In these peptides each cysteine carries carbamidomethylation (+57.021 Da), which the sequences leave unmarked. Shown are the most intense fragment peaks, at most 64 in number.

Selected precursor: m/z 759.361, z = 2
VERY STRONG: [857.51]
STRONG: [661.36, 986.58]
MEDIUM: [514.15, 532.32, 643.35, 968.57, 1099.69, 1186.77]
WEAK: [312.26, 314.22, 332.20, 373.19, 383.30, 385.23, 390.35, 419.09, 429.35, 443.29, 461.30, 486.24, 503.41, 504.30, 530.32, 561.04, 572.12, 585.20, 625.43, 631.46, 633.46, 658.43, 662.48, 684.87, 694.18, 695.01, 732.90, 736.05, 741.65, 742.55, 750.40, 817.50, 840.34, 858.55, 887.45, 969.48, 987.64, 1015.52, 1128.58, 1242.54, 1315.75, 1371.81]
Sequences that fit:
  MAESLEPEQLNEK - confident, 99%
Share of listed intensity explained: 84%
Backbone bonds with an ion: 8 of 12
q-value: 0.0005
Protein: Acetolactate synthase (ilvB, A0A0H3K9N7)
Residues: 17-29
Species: Staphylococcus aureus
Precursor neutral mass: 1516.707 Da
Stretches of unproven order: M1-A2, P7-E8, N11-K13
Ions assigned:
314.22: b3-H2O
332.20: b3
390.35: y3
503.41: y4
514.15: b5-H2O
532.32: b5
631.46: y5
633.46: a6
643.35: b6-H2O
658.43: y11++
661.36: b6
662.48: b6 isotope
750.40: precursor-H2O++
857.51: y7
858.55: y7 isotope
887.45: b8
968.57: y8-H2O
986.58: y8
987.64: y8 isotope
1015.52: b9
1099.69: y9
1128.58: b10
1186.77: y10

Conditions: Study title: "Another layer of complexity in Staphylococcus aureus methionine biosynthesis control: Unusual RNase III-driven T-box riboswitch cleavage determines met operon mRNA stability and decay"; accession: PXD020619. The origin of the sample is Staphylococcus aureus subsp. aureus str. Newman. Sample conditions: strain: Newman; material: cells; medium: chemically defined medium without methionine; treatment: methionine addition after methionine deprivation; dose: 10 mM methionine. The protease used was trypsin. Fragment m/z values are accurate only to about 0.5.